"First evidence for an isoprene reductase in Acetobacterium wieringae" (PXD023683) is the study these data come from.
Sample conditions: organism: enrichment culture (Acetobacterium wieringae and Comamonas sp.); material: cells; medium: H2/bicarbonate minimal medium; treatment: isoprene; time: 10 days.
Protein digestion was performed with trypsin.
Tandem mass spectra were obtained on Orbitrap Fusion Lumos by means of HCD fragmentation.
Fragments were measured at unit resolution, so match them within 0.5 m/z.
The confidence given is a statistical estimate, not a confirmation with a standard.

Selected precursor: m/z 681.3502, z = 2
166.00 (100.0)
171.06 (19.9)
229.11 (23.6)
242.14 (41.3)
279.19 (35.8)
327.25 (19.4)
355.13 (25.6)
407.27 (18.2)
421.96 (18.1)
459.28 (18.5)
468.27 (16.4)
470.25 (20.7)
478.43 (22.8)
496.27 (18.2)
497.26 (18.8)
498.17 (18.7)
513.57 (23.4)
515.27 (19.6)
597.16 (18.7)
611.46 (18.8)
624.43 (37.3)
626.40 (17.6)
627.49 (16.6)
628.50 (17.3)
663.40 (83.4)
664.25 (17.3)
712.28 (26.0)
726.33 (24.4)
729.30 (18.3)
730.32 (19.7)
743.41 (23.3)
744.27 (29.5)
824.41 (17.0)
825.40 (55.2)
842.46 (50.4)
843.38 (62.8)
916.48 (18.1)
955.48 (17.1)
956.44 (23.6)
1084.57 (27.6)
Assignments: y1 +F = 166.00; y2 +L = 279.19; y4 +AG = 407.27; b2 +ID = 229.11; b7 = 743.41; b8 +V = 842.46; b9 +I = 955.48; b7-17 = 726.33; b8-18 = 824.41; b8-17 = 825.40
Plausible peptides:
* IDVDENGVIAGLF - 99%
Modifications: none; Molecular formula: C61H96N14O21; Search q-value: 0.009; Neutral mass: 1360.686 Da